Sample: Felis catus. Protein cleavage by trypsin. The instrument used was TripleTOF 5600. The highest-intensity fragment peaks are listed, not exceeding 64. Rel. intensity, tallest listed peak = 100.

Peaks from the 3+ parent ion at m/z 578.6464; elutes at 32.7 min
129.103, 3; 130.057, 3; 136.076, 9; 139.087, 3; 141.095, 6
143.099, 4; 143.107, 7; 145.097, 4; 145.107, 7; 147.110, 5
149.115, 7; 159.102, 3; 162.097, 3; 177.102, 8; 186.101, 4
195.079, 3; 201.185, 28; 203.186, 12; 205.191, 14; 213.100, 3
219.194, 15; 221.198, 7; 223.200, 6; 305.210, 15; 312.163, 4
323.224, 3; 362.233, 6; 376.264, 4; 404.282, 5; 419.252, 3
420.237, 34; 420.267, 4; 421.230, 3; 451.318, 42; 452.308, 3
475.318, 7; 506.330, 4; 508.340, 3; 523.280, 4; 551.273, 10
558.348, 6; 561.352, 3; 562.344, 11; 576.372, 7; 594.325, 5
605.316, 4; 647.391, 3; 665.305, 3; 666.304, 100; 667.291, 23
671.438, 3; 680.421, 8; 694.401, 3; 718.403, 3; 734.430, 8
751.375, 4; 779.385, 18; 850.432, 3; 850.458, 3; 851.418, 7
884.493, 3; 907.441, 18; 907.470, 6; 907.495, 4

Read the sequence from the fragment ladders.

Precursor neutral mass is 1732.917 Da (m/z 578.6464, charge state 3+).

b fragments, read from the N-terminus, starting with one proton (1.007):
b1 420.237: +419.230 = D with the terminal +304.21
b2 551.273: +131.036 = M
b3 666.304: +115.031 = D
b4 779.385: +113.081 = L/I
b5 850.432: +71.047 = A
b6 907.441: +57.009 = G
From the last b ion to the whole peptide (MH+, less water): 808.47 = a gap (residues unknown)

From these steps alone: (+304.21)-DMDLAG[gap 808.47]. Any L could be I.

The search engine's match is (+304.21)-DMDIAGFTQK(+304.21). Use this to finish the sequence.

The gap of 808.47 is FTQK(+304.21), calculated 808.475.
Its calculated mass is 1732.928 Da, and the precursor gives 1732.917.

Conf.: 99%
Annotation:
451.318  y1 +K(+304.21)
680.421  y3 +TQ
420.237  b1 +(+304.21)-D
551.273  b2 +M
666.304  b3 +D
779.385  b4 +I
850.432  b5 +A
907.441  b6 +G
562.344  y2-NH3
523.280  a2
305.210  cleaved tag